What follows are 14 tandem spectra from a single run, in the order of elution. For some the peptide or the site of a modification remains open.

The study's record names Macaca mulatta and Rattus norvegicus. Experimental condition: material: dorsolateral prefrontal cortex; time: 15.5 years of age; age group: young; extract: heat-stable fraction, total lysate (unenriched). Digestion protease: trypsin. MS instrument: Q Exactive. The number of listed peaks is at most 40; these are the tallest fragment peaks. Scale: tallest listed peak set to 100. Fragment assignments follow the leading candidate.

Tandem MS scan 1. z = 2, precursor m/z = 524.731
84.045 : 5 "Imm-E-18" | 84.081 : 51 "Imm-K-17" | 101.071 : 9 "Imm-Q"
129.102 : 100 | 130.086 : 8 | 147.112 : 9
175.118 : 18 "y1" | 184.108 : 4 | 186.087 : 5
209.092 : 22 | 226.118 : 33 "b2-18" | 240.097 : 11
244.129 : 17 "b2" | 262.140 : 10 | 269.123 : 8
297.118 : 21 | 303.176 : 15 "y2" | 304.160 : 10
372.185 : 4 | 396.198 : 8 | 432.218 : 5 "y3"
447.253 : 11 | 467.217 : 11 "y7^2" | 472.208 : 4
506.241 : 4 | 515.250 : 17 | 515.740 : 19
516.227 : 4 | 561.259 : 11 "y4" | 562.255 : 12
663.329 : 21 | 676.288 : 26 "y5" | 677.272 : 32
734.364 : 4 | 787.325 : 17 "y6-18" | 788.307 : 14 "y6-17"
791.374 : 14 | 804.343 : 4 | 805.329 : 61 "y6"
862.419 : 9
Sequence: DKQ[+0.9840]DEEQR 0.80 / DKQDEEQ[+0.9840]R 0.05
The doubt is over which residue is modified.

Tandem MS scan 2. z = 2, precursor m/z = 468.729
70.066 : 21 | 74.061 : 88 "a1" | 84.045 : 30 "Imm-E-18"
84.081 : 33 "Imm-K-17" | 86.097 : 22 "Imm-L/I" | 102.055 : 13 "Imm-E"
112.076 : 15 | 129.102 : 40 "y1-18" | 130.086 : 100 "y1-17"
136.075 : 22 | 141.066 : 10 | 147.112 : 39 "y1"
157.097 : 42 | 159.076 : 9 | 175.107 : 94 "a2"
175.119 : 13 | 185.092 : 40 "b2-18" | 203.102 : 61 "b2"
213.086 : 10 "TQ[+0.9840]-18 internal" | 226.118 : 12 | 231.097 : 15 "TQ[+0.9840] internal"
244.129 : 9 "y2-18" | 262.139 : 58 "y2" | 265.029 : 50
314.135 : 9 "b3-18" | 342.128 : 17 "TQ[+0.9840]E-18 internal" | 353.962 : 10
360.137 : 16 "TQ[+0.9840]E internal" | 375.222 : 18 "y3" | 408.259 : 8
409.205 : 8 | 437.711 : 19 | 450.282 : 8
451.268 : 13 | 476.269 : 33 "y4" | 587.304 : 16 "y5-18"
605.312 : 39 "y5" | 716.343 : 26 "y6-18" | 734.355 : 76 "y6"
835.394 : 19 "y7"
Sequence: TTQ[+0.9840]ETIDK 0.99

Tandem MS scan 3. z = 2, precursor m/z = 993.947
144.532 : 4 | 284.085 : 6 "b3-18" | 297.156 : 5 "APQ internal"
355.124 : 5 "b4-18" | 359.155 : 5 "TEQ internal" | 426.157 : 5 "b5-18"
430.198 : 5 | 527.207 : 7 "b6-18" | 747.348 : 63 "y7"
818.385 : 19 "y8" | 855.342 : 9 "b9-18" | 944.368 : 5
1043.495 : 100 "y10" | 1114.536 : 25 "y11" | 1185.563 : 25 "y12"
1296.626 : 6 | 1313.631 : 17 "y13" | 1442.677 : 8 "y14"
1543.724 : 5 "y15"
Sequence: EGDAATEQAAPQAPASSEEK 0.90

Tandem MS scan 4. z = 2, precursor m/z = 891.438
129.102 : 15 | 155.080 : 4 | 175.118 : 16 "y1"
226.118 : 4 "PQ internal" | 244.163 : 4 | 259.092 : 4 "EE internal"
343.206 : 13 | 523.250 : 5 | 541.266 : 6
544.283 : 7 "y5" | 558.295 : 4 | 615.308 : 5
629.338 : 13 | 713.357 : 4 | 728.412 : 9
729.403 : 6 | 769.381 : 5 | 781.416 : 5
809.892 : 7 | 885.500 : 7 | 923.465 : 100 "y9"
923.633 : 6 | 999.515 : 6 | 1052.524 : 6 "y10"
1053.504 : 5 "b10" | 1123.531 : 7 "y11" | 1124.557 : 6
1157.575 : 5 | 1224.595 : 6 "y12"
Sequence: VSLEETAQ[+0.9840]PPNAPQGSR 0.90

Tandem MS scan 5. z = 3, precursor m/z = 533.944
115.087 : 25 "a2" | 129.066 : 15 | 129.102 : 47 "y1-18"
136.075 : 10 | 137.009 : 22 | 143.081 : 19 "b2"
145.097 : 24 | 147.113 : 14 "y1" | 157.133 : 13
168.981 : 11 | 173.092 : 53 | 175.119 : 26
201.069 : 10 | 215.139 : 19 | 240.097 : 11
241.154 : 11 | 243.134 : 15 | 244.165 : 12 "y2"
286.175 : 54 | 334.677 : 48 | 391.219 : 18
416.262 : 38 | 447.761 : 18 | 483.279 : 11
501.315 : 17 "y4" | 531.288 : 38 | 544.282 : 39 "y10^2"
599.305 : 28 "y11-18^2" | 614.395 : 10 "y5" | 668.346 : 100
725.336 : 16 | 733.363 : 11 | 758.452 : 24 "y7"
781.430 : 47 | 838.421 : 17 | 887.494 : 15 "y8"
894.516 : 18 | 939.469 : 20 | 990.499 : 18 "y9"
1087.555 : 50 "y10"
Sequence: AALEQPCEGSLTRPK 0.99

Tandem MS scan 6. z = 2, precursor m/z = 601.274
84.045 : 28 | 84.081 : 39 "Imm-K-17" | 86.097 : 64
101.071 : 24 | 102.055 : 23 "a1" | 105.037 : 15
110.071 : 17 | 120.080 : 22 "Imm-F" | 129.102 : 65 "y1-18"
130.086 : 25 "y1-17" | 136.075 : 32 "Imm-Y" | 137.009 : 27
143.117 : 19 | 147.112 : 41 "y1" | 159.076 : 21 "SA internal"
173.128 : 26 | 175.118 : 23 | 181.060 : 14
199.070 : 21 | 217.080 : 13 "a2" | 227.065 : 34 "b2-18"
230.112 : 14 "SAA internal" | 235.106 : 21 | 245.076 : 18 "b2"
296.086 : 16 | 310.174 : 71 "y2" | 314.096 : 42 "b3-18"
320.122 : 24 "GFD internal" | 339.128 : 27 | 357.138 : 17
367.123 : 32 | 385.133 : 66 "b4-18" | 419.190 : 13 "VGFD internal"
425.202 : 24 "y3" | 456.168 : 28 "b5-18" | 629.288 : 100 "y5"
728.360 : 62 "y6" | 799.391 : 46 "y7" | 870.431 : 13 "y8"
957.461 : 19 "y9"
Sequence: Q[+0.9840]DSAAVGFDYK 0.99

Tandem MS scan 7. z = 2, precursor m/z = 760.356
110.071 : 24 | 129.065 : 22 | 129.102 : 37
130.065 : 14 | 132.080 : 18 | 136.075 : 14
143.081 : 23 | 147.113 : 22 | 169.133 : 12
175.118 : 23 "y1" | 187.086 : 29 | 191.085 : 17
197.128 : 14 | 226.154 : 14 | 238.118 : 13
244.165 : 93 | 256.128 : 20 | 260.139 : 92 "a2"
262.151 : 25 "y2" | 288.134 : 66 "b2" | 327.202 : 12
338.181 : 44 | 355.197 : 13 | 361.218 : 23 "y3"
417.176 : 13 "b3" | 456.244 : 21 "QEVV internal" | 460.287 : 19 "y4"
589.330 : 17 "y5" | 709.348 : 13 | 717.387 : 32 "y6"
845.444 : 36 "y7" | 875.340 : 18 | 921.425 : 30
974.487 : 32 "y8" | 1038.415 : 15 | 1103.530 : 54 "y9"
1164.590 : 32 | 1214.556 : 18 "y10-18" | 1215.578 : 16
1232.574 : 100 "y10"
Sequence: TWEEQ[+0.9840]QQEVVSR 0.98

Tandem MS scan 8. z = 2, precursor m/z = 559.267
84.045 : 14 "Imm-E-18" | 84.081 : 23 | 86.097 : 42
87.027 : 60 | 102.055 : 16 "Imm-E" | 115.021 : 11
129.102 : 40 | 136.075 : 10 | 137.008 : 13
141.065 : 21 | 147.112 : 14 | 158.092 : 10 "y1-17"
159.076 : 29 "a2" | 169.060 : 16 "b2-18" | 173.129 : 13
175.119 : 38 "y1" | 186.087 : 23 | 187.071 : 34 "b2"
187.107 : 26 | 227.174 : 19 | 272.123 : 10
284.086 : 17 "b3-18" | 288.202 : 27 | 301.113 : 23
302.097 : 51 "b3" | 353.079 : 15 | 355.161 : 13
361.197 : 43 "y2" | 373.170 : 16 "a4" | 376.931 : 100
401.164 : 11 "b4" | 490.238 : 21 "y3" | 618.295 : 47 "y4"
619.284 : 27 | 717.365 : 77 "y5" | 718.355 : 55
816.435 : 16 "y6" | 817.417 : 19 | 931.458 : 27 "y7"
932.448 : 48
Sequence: GQ[+0.9840]DVVQEWR 0.70 / something unlisted 0.30

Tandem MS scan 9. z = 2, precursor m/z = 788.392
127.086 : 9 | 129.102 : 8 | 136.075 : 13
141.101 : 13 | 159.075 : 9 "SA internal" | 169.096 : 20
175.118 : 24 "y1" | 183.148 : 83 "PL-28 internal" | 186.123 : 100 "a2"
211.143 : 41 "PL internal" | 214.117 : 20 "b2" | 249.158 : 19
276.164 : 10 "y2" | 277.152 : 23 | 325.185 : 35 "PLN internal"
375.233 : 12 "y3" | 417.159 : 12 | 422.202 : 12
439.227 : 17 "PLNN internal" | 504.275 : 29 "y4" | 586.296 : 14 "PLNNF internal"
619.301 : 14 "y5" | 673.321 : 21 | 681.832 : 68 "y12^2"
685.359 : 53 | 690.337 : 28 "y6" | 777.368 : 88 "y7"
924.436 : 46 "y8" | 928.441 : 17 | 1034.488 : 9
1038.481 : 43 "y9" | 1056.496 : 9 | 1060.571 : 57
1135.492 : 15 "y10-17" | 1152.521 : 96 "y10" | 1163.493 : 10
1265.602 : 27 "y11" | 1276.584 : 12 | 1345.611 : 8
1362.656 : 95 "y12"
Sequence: NVPLNNFSADQ[+0.9840]VTR 0.99

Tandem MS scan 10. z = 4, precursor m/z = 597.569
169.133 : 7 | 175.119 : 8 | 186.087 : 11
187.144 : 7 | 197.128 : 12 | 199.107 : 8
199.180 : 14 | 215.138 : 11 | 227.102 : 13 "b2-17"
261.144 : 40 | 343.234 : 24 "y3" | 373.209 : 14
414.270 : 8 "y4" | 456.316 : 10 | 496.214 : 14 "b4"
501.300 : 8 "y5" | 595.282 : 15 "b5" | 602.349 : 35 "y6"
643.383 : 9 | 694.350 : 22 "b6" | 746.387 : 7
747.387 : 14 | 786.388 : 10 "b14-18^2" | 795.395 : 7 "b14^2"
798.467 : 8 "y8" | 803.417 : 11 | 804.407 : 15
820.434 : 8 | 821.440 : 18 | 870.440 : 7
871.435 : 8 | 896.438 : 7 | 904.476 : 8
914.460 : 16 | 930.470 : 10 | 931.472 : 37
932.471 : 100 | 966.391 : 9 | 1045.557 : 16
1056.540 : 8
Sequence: DKDHVVPEPLKN[+0.9840]ESPVTSAPVK 0.65 / DKDHVVPEPLKNESPVTSAPVK via the M+1 peak 0.15 / something unlisted 0.20
The extra dalton could be deamidation or an isotope peak.

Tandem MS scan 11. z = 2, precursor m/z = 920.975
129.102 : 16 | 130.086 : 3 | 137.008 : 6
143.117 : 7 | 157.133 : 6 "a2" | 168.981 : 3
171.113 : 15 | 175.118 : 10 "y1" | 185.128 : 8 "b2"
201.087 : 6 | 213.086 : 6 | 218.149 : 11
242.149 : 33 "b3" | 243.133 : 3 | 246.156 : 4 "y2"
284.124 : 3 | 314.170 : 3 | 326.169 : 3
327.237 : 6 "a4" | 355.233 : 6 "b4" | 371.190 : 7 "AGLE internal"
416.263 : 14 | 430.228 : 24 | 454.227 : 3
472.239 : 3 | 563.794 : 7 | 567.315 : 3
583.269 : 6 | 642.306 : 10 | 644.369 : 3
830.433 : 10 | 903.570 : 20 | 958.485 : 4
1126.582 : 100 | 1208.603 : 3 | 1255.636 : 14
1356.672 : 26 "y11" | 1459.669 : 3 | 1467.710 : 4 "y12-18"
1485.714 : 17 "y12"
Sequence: LAGLEEVSC[+57.0215]PRPREAR via the M+1 peak 0.80 / something unlisted 0.20

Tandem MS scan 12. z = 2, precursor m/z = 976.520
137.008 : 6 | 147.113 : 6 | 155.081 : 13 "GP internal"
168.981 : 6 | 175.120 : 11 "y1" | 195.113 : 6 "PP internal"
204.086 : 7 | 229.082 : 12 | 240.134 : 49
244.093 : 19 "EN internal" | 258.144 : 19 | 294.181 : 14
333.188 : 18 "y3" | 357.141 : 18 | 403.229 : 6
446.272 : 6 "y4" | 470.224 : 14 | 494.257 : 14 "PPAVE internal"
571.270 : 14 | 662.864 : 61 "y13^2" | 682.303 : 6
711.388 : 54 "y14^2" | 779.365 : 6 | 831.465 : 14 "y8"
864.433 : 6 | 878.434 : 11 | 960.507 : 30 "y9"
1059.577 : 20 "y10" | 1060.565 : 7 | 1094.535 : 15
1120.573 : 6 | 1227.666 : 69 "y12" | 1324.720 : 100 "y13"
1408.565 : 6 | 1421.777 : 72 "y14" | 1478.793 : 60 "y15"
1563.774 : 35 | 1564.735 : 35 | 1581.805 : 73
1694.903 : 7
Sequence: TVLC[+57.0215]GPPPAVENASLIGTR 0.99

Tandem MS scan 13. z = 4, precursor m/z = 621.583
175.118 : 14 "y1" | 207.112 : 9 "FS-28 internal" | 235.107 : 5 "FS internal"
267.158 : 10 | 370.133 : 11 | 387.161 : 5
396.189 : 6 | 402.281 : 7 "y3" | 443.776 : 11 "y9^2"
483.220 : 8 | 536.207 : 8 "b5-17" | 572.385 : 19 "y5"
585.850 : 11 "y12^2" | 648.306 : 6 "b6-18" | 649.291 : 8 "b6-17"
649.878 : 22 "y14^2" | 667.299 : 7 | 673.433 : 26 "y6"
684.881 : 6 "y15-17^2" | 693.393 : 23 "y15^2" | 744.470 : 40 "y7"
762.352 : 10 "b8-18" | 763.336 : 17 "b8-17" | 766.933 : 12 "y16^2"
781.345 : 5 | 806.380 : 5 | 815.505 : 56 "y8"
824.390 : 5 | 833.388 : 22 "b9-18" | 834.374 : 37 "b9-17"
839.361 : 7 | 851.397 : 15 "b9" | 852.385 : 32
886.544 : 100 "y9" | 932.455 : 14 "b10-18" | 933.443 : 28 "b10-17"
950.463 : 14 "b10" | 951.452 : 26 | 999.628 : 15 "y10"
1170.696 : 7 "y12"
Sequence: EQASHLGGAVFSGAGNIAAATGLVKR via the M+1 peak 0.45 / EQ[+0.9840]ASHLGGAVFSGAGNIAAATGLVKR 0.40 / something unlisted 0.15
The extra dalton could be deamidation or an isotope peak.

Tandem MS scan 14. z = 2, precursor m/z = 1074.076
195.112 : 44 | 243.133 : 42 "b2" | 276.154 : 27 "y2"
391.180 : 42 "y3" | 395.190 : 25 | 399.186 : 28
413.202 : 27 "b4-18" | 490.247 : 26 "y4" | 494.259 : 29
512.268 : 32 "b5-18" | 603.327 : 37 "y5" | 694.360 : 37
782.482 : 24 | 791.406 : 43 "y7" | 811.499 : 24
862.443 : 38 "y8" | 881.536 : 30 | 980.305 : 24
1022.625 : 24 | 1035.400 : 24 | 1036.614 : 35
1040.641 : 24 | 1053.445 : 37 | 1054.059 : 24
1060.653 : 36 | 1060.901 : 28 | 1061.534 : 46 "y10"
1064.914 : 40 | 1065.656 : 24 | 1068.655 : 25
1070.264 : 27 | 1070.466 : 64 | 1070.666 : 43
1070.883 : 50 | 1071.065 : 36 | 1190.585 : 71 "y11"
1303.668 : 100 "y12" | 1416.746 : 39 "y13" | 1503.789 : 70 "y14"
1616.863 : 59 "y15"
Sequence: LESTVLSILEAQASTLVDEK via the M+1 peak 0.99